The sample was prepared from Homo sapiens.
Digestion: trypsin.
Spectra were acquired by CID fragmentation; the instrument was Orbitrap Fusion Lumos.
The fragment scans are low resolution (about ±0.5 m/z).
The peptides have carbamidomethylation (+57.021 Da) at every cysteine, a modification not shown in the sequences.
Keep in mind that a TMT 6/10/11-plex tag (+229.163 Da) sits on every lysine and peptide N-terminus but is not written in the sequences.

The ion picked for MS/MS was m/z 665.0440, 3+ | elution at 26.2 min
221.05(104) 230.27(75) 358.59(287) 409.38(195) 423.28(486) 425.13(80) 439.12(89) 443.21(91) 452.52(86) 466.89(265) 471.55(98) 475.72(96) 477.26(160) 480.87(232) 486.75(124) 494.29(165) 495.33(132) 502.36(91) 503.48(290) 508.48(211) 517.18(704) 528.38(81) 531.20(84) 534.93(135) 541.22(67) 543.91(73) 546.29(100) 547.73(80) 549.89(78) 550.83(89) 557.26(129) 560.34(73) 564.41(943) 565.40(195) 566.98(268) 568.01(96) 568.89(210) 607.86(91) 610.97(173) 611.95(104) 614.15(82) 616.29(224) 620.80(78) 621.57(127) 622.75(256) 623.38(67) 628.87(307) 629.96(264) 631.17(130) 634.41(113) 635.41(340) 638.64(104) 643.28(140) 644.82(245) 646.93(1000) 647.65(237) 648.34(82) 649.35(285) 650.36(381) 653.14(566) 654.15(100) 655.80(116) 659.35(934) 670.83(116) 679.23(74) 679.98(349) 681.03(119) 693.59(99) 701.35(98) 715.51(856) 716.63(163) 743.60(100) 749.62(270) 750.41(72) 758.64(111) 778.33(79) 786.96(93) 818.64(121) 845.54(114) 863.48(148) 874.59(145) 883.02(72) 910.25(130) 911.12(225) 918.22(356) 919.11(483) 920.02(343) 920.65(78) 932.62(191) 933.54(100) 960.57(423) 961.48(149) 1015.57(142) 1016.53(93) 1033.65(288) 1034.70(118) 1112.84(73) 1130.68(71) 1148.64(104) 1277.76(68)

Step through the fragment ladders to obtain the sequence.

Since the precursor at m/z 665.0440 has charge 3+, its neutral mass is 1992.110 Da.

y series, reading in from the C-terminus, initial value water plus a proton (19.018):
y2 477.26: +458.24 = a gap (could be K(+229.16) + T, in either order)
y3 564.41: +87.15 = S
y4 635.41: +71.00 = A
y5 749.62: +114.21 = N
y6 863.48: +113.86 = N
y7 960.57: +97.09 = P
y9 1148.64: +188.07 = a gap (could be G + M, or S + T, in either order)
y10 1277.76: +129.12 = E
Gap from the last y ion to MH+: 715.36 = a gap (could be E + K(+229.16), after taking off the terminal +229.16, in either order)

Stepping through the b ions from the N-terminus, beginning from a proton (1.007):
b(n) 845.54: +844.53 = residues not identified by this step
b(n) 932.62: +87.08 = S
b(n) 1033.65: +101.03 = T
b(n) 1130.68: +97.03 = P

So far the sequence reads (715.36 Da)ESTPNNAS(458.24 Da), with masses in place of the unread parts.

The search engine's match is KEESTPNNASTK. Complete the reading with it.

715.36 = [TMT6plex]-K[TMT6plex]E (calculated 715.463)
458.24 = TK[TMT6plex] (calculated 458.306)
Peptide mass: 1992.110 Da (calculated).

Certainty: 99%
Peak identities: y2 = 477.26 | y3 = 564.41 | y4 = 635.41 | y5 = 749.62 | y6 = 863.48 | y7 = 960.57 | y7++ = 480.87 | y9 = 1148.64 | y10 = 1277.76 | b3 = 845.54 | b3++ = 423.28 | b4 = 932.62 | b4++ = 466.89 | b5 = 1033.65 | b6 = 1130.68 | b8++ = 679.98 | b9++ = 715.51 | precursor-H2O+++ = 659.35 | y3 iso1 = 565.40 | b4 iso1 = 933.54 | y7 iso1 = 961.48 | b5 iso1 = 1034.70